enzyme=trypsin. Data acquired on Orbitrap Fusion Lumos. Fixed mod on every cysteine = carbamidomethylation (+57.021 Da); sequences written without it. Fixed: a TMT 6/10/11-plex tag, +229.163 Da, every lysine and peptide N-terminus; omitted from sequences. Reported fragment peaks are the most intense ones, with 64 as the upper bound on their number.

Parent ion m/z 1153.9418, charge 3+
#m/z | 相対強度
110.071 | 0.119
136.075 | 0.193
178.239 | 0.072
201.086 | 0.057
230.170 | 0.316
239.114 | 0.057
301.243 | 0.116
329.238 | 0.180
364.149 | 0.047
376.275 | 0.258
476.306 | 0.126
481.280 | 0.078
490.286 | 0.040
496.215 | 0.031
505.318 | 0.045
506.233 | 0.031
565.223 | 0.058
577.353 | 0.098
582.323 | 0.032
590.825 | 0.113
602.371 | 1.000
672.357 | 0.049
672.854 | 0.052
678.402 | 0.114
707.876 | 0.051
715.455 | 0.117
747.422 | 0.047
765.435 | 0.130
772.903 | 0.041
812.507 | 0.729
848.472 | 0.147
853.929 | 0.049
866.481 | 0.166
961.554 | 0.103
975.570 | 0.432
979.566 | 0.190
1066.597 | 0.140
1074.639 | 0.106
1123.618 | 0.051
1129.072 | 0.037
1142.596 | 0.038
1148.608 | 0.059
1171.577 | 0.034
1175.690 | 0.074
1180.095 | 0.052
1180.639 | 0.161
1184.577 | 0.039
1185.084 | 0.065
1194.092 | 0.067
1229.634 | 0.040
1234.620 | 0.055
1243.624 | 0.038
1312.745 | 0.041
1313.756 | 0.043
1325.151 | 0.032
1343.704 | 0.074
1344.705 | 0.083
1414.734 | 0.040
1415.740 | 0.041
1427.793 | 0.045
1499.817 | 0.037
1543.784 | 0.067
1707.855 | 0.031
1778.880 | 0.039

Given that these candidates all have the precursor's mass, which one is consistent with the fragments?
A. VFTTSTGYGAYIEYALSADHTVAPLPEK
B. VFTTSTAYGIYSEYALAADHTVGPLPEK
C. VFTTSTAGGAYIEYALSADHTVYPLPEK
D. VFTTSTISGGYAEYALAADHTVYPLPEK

Result: D, VFTTSTISGGYAEYALAADHTVYPLPEK. Matched b and y ions: 13 for A, 12 for B, 16 for C and 22 for D.

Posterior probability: 99%
Ion assignments: y1 +K = 376.275; y2 +E = 505.318; y3 +P = 602.371; y4 +L = 715.455; y5 +P = 812.507; y6 +Y = 975.570; y7 +V = 1074.639; y8 +T = 1175.690; y9 +H = 1312.745; b1 +V = 329.238; b2 +F = 476.306; b3 +T = 577.353; b4 +T = 678.402; b5 +S = 765.435; b6 +T = 866.481; b7 +I = 979.566; b8 +S = 1066.597; b9 +G = 1123.618; b10 +G = 1180.639; b11 +Y = 1343.704; b12 +A = 1414.734; b13 +E = 1543.784; b5-H2O = 747.422; b6-H2O = 848.472; b7-H2O = 961.554; b21-H2O++ = 1184.577; a1 = 301.243; int. AE = 201.086; int. HT = 239.114; int. YAE = 364.149; H immonium = 110.071; Y immonium = 136.075; whole tag = 230.170; b21-H2O++ isotope = 1185.084; y9 isotope = 1313.756; b11 isotope = 1344.705; b12 isotope = 1415.740